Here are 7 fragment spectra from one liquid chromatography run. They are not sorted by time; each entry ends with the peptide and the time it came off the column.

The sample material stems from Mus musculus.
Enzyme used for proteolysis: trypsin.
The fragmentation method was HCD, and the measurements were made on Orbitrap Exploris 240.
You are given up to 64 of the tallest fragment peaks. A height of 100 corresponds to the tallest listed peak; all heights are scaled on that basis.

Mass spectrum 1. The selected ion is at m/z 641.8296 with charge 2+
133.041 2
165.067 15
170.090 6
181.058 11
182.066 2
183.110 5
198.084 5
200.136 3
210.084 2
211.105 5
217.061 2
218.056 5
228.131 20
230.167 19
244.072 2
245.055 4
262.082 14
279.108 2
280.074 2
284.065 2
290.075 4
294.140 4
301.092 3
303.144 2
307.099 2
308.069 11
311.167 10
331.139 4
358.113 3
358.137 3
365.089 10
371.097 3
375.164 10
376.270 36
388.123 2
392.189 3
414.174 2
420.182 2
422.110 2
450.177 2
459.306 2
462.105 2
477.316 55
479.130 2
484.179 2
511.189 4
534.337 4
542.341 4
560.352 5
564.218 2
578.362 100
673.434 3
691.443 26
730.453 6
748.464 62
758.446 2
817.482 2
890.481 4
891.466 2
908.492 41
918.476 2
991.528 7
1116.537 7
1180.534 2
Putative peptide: INM[Oxidation]C[Carbamidomethyl]GLTTK[TMT6plex] - 99%
Peak annotations: 376.270 y1 | 477.316 y2 | 578.362 y3 | 691.443 y4 | 748.464 y5 | 908.492 y6 | 228.131 b2 | 375.164 b3 | 459.306 y2-H2O | 560.352 y3-H2O | 673.434 y4-H2O | 730.453 y5-H2O | 890.481 y6-H2O | 891.466 y6-NH3 | 991.528 y7-CH4SO | 211.105 b2-NH3 | 311.167 b3-CH4SO | 358.137 b3-NH3 | 200.136 a2 | 218.056 internal C[Carbamidomethyl]G | 262.082 internal NM[Oxidation] | 280.074 internal M[Oxidation]C[Carbamidomethyl]-CO | 308.069 internal M[Oxidation]C[Carbamidomethyl] | 331.139 internal C[Carbamidomethyl]GL | 365.089 internal M[Oxidation]C[Carbamidomethyl]G | 422.110 internal NM[Oxidation]C[Carbamidomethyl] | 479.130 internal NM[Oxidation]C[Carbamidomethyl]G | 133.041 immonium C(cam) | 230.167 cleaved tag
Recorded at 28.7 min

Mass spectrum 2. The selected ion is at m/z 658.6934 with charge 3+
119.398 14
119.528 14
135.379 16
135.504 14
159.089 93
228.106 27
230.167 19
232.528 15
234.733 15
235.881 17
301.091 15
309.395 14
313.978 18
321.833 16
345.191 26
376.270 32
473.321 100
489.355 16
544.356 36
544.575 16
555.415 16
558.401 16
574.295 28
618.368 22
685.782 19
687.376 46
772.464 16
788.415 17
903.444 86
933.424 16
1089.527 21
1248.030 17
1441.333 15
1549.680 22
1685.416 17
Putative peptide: [TMT6plex]-N[Deamidated]QTLTDWLLDAPK[TMT6plex] - 98%
Peak annotations: 376.270 y1 | 473.321 y2 | 544.356 y3 | 772.464 y5 | 345.191 b1 | 574.295 b3 | 687.376 b4 | 788.415 b5 | 903.444 b6 | 1089.527 b7 | 159.089 immonium W | 230.167 cleaved tag
Recorded at 110.7 min

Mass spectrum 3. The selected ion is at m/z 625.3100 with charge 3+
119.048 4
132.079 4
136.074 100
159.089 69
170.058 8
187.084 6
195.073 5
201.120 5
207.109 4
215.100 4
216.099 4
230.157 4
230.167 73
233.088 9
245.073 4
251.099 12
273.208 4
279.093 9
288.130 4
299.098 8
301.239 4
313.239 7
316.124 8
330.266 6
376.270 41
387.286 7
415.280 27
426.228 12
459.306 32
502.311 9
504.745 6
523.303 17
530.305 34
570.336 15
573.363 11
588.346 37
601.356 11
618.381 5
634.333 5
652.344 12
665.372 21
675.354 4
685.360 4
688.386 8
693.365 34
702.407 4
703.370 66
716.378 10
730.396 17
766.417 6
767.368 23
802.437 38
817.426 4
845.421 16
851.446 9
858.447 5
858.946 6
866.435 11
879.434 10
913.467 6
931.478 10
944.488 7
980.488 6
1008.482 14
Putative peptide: YDGK[TMT6plex]WEVDEM[Oxidation]K[TMT6plex] - 99%
Peak annotations: 376.270 y1 | 523.303 y2 | 652.344 y3 | 767.368 y4 | 866.435 y5 | 279.093 b2 | 693.365 b4 | 879.434 b5 | 1008.482 b6 | 504.745 b6²⁺ | 459.306 y2-CH4SO | 588.346 y3-CH4SO | 634.333 y3-H2O | 703.370 y4-CH4SO | 802.437 y5-CH4SO | 931.478 y6-CH4SO | 675.354 b4-H2O | 251.099 a2 | 665.372 a4 | 851.446 a5 | 980.488 a6 | 530.305 internal DGK[TMT6plex] | 601.356 internal GK[TMT6plex]W | 716.378 internal DGK[TMT6plex]W | 730.396 internal GK[TMT6plex]WE | 136.074 immonium Y | 159.089 immonium W | 230.167 cleaved tag
Recorded at 43.6 min

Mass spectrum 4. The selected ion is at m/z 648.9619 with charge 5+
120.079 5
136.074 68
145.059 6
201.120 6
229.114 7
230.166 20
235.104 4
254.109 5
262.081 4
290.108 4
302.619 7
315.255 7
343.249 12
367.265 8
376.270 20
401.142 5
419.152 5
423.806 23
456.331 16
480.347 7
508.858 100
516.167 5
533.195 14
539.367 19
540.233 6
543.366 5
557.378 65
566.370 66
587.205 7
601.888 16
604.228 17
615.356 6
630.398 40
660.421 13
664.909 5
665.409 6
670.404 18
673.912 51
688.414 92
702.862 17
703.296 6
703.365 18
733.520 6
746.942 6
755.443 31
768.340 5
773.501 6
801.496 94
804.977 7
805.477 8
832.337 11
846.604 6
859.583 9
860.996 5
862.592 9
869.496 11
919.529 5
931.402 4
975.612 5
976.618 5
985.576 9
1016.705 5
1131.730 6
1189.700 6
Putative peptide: [TMT6plex]-IITMLPSSM[Oxidation]NAVEVYSGAN[Deamidated]GILK[TMT6plex]K[TMT6plex] - 99%
Peak annotations: 376.270 y1 | 733.520 y2 | 367.265 y2²⁺ | 846.604 y3 | 423.806 y3²⁺ | 480.347 y4²⁺ | 1016.705 y5 | 508.858 y5²⁺ | 1131.730 y6 | 566.370 y6²⁺ | 601.888 y7²⁺ | 630.398 y8²⁺ | 673.912 y9²⁺ | 755.443 y10²⁺ | 804.977 y11²⁺ | 869.496 y12²⁺ | 343.249 b1 | 456.331 b2 | 557.378 b3 | 688.414 b4 | 801.496 b5 | 985.576 b7 | 664.909 y9-H2O²⁺ | 539.367 b3-H2O | 670.404 b4-H2O | 315.255 a1 | 660.421 a4 | 773.501 a5 | 145.059 internal SG | 201.120 internal VE-CO | 229.114 internal VE | 262.081 internal M[Oxidation]N | 419.152 internal PSSM[Oxidation] | 533.195 internal PSSM[Oxidation]N | 604.228 internal PSSM[Oxidation]NA | 136.074 immonium Y | 230.166 cleaved tag | 665.409 y9-H2O²⁺ 13C | 805.477 y11²⁺ 13C
Recorded at 98.7 min

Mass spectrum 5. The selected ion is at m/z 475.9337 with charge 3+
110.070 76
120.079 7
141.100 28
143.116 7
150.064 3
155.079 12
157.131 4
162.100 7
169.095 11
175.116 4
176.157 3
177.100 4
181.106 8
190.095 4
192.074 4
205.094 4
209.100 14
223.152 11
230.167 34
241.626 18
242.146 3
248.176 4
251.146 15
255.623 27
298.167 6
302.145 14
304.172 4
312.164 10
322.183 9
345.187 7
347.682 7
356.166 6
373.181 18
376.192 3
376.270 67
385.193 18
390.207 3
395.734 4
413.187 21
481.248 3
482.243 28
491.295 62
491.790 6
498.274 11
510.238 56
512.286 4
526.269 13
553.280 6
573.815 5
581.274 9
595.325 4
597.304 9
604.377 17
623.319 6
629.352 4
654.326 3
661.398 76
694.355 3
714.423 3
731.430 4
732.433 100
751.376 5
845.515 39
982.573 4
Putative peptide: APGFAHLAGLDK[TMT6plex] - 99%
Peak annotations: 376.270 y1 | 491.295 y2 | 604.377 y3 | 661.398 y4 | 732.433 y5 | 845.515 y6 | 982.573 y7 | 491.790 y7²⁺ | 629.352 y10²⁺ | 169.095 b2 | 373.181 b4 | 581.274 b6 | 694.355 b7 | 347.682 b7²⁺ | 714.423 y5-H2O | 141.100 a2 | 345.187 a4 | 553.280 a6 | 155.079 internal PG | 177.100 internal GF-CO | 181.106 internal AH-CO | 205.094 internal GF | 209.100 internal AH | 223.152 internal HL-CO | 242.146 internal LAG | 251.146 internal HL | 302.145 internal PGF | 322.183 internal AHL | 356.166 internal FAH | 413.187 internal GFAH | 510.238 internal PGFAH | 623.319 internal PGFAHL | 110.070 immonium H | 120.079 immonium F | 230.167 cleaved tag
Recorded at 51.7 min

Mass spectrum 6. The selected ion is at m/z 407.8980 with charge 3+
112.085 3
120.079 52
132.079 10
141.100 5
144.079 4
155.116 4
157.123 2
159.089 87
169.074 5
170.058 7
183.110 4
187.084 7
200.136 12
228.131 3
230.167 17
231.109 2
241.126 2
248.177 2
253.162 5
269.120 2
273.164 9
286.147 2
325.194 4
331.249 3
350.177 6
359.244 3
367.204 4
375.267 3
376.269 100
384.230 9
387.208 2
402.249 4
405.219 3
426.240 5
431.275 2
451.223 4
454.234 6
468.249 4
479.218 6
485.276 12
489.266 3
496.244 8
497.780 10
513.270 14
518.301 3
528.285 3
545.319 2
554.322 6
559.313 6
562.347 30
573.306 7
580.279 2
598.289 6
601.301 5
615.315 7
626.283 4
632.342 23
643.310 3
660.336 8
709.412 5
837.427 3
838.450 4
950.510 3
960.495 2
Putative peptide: NLREFWK[TMT6plex] - 99%
Peak annotations: 376.269 y1 | 562.347 y2 | 709.412 y3 | 838.450 y4 | 497.780 y5²⁺ | 554.322 y6²⁺ | 228.131 b2 | 384.230 b3 | 513.270 b4 | 660.336 b5 | 359.244 y1-NH3 | 545.319 y2-NH3 | 273.164 y2-NH3²⁺ | 489.266 y5-NH3²⁺ | 367.204 b3-NH3 | 496.244 b4-NH3 | 643.310 b5-NH3 | 200.136 a2 | 485.276 a4 | 632.342 a5 | 286.147 internal RE | 112.085 immonium R-NH3 | 120.079 immonium F | 159.089 immonium W | 230.167 cleaved tag
Recorded at 43.8 min

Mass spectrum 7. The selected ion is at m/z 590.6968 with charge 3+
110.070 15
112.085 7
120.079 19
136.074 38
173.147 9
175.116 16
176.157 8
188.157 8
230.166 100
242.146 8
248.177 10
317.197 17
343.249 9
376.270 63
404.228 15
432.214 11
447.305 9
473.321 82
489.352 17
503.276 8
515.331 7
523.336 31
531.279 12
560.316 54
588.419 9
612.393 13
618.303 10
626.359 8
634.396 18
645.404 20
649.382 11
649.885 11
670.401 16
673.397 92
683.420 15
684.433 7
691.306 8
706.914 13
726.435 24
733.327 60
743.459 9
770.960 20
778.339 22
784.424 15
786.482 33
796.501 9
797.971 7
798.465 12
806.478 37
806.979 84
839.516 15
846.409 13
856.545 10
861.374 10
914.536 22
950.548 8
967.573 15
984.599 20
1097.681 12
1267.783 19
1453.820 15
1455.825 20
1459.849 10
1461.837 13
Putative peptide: [TMT6plex]-SSVGLIQLNRPK[TMT6plex] - 99%
Peak annotations: 376.270 y1 | 473.321 y2 | 743.459 y4 | 856.545 y5 | 984.599 y6 | 1097.681 y7 | 1267.783 y9 | 634.396 y9²⁺ | 317.197 b1 | 404.228 b2 | 560.316 b4 | 673.397 b5 | 786.482 b6 | 914.536 b7 | 649.382 b10²⁺ | 612.393 y3-NH3 | 726.435 y4-NH3 | 839.516 y5-NH3 | 967.573 y6-NH3 | 645.404 a5 | 242.146 internal IQ | 112.085 immonium R-NH3 | 230.166 cleaved tag | 649.885 b10²⁺ 13C
Recorded at 51.6 min